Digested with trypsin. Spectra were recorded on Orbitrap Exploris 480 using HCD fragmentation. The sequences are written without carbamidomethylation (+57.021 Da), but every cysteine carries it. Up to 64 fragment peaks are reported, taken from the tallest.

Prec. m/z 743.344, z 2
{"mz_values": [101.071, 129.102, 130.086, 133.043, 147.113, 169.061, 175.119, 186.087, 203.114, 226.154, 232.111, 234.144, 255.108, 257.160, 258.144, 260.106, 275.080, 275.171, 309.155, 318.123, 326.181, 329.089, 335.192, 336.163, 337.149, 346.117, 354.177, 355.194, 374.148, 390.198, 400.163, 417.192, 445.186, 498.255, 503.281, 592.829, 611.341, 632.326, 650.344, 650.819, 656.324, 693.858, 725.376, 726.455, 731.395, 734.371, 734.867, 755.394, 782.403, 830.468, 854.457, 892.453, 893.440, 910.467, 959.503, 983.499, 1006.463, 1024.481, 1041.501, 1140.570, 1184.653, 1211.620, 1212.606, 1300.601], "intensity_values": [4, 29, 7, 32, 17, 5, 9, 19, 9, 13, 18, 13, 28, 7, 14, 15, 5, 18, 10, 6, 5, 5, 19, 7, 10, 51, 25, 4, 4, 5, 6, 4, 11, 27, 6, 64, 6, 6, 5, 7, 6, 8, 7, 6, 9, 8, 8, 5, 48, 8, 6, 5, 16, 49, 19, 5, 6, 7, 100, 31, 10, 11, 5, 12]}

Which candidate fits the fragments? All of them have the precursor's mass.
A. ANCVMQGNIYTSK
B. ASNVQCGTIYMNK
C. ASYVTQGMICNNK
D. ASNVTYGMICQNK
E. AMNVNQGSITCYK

Selected: A, ANCVMQGNIYTSK.

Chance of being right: 0.99
Labelled peaks:
- 101.071: Q immonium
- 129.102: y1-18
- 130.086: y1-17
- 133.043: C(cam) immonium
- 147.113: y1
- 169.061: b2-17
- 186.087: b2
- 232.111: internal CV-28
- 234.144: y2
- 260.106: internal CV
- 275.080: internal NC
- 318.123: a3
- 329.089: b3-17
- 335.192: y3
- 346.117: b3
- 374.148: internal NCV
- 417.192: a4
- 445.186: b4
- 498.255: y4
- 611.341: y5
- 725.376: y6
- 782.403: y7
- 892.453: y8-18
- 893.440: y8-17
- 910.467: y8
- 1024.481: y9-17
- 1041.501: y9
- 1140.570: y10
- 1300.601: y11
Apparently also in the isolation window: VSDPKEVVELDQK/2 at m/z 743.39, with y2 275.171, y3 390.198, y4 503.281, y5 632.326, b6 656.324, y6 731.395, b7 755.394, b8 854.457, y8 959.503, b9 983.499, y10 1184.653, b11 1211.620